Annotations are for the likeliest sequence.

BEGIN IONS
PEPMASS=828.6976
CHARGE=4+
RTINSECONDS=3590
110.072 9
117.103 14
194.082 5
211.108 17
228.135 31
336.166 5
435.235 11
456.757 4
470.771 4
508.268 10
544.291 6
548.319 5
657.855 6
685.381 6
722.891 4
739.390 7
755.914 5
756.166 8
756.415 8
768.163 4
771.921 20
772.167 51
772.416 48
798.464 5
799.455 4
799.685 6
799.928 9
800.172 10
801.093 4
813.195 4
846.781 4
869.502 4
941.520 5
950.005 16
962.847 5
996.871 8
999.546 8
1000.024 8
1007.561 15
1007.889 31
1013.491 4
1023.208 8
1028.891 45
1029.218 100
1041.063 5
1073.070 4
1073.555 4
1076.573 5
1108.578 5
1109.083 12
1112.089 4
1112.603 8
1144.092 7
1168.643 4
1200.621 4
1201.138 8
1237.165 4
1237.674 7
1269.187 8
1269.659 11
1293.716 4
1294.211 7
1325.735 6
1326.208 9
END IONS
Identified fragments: 110.07 [immonium H] | 211.11 [b2-NH3] | 228.14 [b2] | 336.17 [internal-PTH] | 435.24 [internal-PTHV] | 456.76 [b8++] | 508.27 [y3] | 548.32 [internal-PTHVI] | 657.86 [b12++] | 685.38 [internal-PTHVIH] | 739.39 [y18+++] | 771.92 [y26++++] | 772.17 [y26++++ iso1] | 772.42 [y26++++ iso2] | 950.01 [y15++] | 962.85 [y24+++] | 999.55 [y16++] | 1007.56 [b9-H2O] | 1013.49 [y7] | 1028.89 [y26+++] | 1029.22 [y26+++ iso1] | 1041.06 [y17-CH4SO++] | 1073.07 [y17++] | 1076.57 [y18-CH4SO++] | 1108.58 [y18++] | 1109.08 [y18++ iso1] | 1144.09 [y19++] | 1168.64 [y20-CH4SO++] | 1200.62 [y20++] | 1237.17 [y21-CH4SO++] | 1237.67 [y21-CH4SO++ iso1] | 1269.19 [y21++]
Plausible peptides:
* VQPTHVIHLAAM[Oxidation]VGGLFRNIKYNLDFWR 0.90
Modifications: oxidation on M12 | Calculated mass: 3310.7550 Da | Matched intensity: 68% | Bond coverage: 11 of 27 | Protein match: GDP-L-fucose synthase (GFUS, Q13630) | Position in protein: 61-88 | Taxon: Homo sapiens | Measured neutral mass: 3310.761 Da

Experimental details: This one is from Homo sapiens. Protein cleavage by trypsin. Fragmentation was carried out by HCD.